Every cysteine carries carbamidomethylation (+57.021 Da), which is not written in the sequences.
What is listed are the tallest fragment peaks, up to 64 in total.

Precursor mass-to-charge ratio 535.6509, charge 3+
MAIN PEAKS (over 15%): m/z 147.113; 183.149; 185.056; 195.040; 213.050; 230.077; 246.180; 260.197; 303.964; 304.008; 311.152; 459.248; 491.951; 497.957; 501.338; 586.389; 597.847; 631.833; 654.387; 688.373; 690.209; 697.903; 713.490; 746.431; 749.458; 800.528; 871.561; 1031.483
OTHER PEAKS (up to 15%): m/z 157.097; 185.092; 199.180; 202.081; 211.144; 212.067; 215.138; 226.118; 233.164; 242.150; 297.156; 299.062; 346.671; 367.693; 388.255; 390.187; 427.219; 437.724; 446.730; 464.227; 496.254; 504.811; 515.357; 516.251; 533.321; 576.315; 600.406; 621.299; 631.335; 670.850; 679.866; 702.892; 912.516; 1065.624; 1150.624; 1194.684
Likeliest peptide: LPSLEGHASLVLQIK - 99%
Mods: none | Molecular formula: C73H125N19O21 | Neutral mass: 1603.931 Da
Matched peaks: y1 147.113, a2 183.149, b2 211.144, y2 260.197, b7²⁺ 367.693, y3 388.255, int. PSLE 427.219, b9-H2O²⁺ 437.724, b9²⁺ 446.730, y14³⁺ 497.957, y4 501.338, y9²⁺ 504.811, y10²⁺ 533.321, y11²⁺ 597.847, y5 600.406, int. PSLEGH 621.299, y12²⁺ 654.387, y13²⁺ 697.903, y6 713.490, y14²⁺ 746.431, y7 800.528, y8 871.561, y11 1194.684

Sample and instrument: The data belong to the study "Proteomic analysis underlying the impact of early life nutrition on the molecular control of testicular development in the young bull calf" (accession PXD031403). Sample origin: Bos taurus. Protease for the digest: trypsin. How were the spectra acquired? On Q Exactive, using HCD.